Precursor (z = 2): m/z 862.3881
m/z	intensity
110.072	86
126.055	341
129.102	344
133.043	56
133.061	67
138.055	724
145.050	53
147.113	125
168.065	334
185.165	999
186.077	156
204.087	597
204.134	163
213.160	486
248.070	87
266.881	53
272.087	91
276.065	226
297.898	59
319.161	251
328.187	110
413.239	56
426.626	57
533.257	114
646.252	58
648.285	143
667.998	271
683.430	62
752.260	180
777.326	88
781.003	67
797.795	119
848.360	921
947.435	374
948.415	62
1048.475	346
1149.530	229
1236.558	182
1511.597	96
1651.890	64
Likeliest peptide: LVDC(+57.02)STTVAEDDVDGK, probability 0.99
Formula: C69H114N18O31S
Calculated mass: 1722.7618 Da
Share of listed intensity explained: 55%
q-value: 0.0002
From protein: Adenylate kinase (Tb11.02.0990, Q386G1)
Protein positions: 565-580
Observed mass: 1722.762 Da
Order taken from the database: L1-V2, T7-V8, D12-V13
Assigned peaks: 147.113 y1 | 204.134 y2 | 319.161 y3 | 533.257 y5 | 648.285 y6 | 777.326 y7 | 848.360 y8 | 1048.475 y10 | 1149.530 y11 | 1236.558 y12 | 213.160 b2 | 328.187 b3 | 129.102 y1-H2O | 185.165 a2 | 248.070 int. C(+57.02)S | 276.065 int. DC(+57.02) | 133.043 imm C(cam)

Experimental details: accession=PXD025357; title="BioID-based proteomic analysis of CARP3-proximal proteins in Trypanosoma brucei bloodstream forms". The sample was taken from Trypanosoma brucei. Digested with trypsin. Source instrument: Q Exactive. Fragment m/z values are singly charged equivalents where a charge could be assigned, and as recorded otherwise.